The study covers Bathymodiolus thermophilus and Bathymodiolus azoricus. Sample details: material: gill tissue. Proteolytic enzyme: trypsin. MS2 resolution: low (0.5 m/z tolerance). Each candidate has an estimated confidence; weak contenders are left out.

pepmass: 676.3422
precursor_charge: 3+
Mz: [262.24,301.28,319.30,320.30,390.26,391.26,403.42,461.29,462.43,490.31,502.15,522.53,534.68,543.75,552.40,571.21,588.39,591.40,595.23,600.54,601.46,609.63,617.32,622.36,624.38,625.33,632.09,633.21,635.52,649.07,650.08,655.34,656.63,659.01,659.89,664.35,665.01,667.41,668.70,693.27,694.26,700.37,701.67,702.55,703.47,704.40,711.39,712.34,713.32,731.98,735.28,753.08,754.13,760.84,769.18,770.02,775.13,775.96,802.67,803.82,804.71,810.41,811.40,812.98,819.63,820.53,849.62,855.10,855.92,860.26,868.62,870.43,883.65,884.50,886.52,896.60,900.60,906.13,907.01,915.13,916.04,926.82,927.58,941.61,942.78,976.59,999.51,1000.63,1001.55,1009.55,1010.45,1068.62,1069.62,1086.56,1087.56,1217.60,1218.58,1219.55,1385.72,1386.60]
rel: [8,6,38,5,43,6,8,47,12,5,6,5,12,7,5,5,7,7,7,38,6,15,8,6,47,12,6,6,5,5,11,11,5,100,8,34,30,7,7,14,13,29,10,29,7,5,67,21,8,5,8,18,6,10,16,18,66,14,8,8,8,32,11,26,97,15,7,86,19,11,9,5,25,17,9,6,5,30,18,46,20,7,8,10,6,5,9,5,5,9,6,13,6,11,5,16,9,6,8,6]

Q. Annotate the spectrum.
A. 262.24 [y2], 301.28 [y3-18], 319.30 [y3], 390.26 [y4], 391.26 [y4+i], 461.29 [y5], 462.43 [y5+i], 490.31 [b5], 543.75 [b11^2], 600.54 [b12-18^2], 609.63 [b12^2], 624.38 [y6], 625.33 [y6+i], 650.08 [b13-18^2], 655.34 [y13-18^2], 659.01 [b13^2], 664.35 [y13^2], 700.37 [b7], 702.55 [b14^2], 711.39 [y7], 712.34 [y7+i], 775.13 [b15-18^2], 810.41 [y8], 811.40 [y8+i], 812.98 [y16^2], 819.63 [b16^2], 855.10 [b17^2], 868.62 [b9], 883.65 [b18^2], 886.52 [y17^2], 906.13 [y18-18^2], 915.13 [y18^2], 941.61 [y9], 942.78 [y9+i], 999.51 [b10], 1000.63 [b10+i], 1068.62 [b11-18], 1069.62 [b11-18+i], 1086.56 [b11], 1087.56 [b11+i], 1217.60 [b12], 1218.58 [b12+i], 1385.72 [b14-18], 1386.60 [b14-18+i]

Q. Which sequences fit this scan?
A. VVGFSPIPAMSMVSYAAGSR (prob. 99%)

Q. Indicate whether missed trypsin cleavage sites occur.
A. Zero.

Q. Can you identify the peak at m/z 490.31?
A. m/z 490.31 represents b5, namely the first 5 residues (VVGFS), charge 1+.